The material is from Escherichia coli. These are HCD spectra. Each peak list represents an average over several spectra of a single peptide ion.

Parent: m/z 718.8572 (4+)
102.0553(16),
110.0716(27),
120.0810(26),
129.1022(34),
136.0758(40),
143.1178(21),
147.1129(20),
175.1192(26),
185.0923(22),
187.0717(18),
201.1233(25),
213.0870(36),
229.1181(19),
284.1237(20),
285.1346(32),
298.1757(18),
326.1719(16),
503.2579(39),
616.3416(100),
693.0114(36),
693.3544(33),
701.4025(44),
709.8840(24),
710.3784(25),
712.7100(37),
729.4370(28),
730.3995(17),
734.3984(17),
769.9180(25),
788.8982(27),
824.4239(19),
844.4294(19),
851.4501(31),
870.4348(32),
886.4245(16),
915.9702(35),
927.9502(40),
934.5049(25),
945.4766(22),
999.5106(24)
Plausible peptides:
#1 FHSLGTDENEAKQVATEANTIIAEQR | 60%
#2 something unlisted | 40%
Fragment matches: E immonium (102.0553) | H immonium (110.0716) | F immonium (120.0810) | y1+ (175.1192) | b2+ (285.1346) | y4+ (503.2579) | y5+ (616.3416)